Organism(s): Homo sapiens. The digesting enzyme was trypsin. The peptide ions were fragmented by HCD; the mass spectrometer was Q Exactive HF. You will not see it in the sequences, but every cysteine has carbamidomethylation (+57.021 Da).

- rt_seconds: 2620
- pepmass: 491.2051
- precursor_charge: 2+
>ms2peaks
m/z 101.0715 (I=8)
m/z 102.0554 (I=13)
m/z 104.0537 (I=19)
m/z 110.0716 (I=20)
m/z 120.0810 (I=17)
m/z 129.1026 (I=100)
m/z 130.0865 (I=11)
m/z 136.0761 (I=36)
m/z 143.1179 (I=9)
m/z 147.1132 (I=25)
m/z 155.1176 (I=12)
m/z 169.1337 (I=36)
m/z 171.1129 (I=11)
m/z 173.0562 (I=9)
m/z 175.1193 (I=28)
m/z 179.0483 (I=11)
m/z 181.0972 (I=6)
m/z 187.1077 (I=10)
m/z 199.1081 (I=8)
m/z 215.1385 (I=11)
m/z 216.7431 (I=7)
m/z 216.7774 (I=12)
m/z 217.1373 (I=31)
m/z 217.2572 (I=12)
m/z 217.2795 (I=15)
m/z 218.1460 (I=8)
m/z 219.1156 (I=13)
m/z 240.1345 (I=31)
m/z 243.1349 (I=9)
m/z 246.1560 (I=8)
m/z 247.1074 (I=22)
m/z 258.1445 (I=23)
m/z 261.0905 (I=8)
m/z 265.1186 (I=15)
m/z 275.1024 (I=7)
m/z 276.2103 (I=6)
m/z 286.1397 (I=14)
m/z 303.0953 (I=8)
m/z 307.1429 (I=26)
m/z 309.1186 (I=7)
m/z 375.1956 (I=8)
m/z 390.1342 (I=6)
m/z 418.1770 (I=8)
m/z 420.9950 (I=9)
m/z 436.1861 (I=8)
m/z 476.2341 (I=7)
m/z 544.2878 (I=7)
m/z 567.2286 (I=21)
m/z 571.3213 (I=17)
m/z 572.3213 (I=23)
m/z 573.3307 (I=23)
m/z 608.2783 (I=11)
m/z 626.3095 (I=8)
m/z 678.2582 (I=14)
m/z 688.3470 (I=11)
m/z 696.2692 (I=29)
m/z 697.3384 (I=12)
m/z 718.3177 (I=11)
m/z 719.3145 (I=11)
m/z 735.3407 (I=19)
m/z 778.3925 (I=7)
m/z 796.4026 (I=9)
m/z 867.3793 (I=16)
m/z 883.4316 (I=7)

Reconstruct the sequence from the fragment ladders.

The precursor sits at m/z 491.2051 with charge 2+, so the neutral mass is 980.396 Da.

y series, C-terminal end first, starting from the mass of water plus a proton (19.018):
y1 179.0483: +160.0305 = C(+57.02)
y2 307.1429: +128.0946 = K
y3 436.1861: +129.0432 = E
y4 567.2286: +131.0425 = M
y5 696.2692: +129.0406 = E
Delta mass, final y ion to intact peptide (MH+): 285.13 = tentatively E + R, or V + W, order unknown

b series, read from the N-terminus, starting from a proton (1.007):
b2 173.0562: +172.0489 = tentatively D + G, order unknown
b3 286.1397: +113.0835 = L/I

What the steps support is {172.0489}LEMEKC; they leave the rest open. Leu and Ile weigh the same, so both are written L.

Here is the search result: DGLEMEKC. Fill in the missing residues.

172.0489 = DG (calculated 172.048)
The whole peptide comes to 980.394 Da, against 980.396 measured.

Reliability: 99%
Marked peaks: 696.2692 y5, 307.1429 y2, 258.1445 a3, 567.2286 y4, 104.0537 immonium M, 286.1397 b3, 678.2582 y5-H2O, 102.0554 immonium E, 179.0483 y1, 173.0562 b2, 418.1770 y3-H2O, 436.1861 y3